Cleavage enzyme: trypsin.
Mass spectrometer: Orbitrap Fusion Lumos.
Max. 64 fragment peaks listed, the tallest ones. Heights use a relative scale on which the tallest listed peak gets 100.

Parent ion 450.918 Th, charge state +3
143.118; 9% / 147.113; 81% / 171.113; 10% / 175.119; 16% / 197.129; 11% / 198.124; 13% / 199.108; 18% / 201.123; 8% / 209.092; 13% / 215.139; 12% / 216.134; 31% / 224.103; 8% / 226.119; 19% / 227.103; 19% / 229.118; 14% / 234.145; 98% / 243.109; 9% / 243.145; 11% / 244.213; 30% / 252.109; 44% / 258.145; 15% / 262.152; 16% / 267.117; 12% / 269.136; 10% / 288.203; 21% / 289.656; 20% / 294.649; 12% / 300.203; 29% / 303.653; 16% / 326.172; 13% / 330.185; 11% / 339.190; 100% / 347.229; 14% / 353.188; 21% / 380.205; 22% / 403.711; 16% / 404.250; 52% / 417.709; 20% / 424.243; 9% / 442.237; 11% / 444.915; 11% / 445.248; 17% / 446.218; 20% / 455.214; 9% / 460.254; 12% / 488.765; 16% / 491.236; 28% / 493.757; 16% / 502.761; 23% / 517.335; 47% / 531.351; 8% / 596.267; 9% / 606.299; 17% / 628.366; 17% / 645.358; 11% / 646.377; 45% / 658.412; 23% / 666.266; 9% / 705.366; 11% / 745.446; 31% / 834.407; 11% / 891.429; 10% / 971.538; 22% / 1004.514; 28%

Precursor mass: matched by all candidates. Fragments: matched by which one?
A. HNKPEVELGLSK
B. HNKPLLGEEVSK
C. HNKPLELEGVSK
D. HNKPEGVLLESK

A, that is, HNKPEVELGLSK. Looking at matched b and y ions, we get 18 for A, 6 for B, 5 for C and 8 for D.

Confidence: near certain
Matched peaks: 234.145: y2; 147.113: y1; 404.250: y4; 517.335: y5; 646.377: y6; 252.109: b2; 745.446: y7; 216.134: y2-H2O; 1004.514: b9; 502.761: b9^2+; 380.205: b3; 971.538: y9; 353.188: b6^2+; 417.709: b7^2+; 227.103: int PE; 199.108: int PE-CO; 445.248: prec-H2O^3+ isotope; 628.366: y6-H2O; 606.299: b5; 493.757: b9-H2O^2+; 303.653: b5^2+; 258.145: int GLS; 229.118: int EV; 347.229: y3; 209.092: int PE-H2O; 326.172: int PEV; 294.649: b5-H2O^2+; 834.407: b7; 243.145: int NK; 444.915: prec-H2O^3+; 705.366: b6; 171.113: int LG; 143.118: int LG-CO; 455.214: int PEVE; 201.123: int LS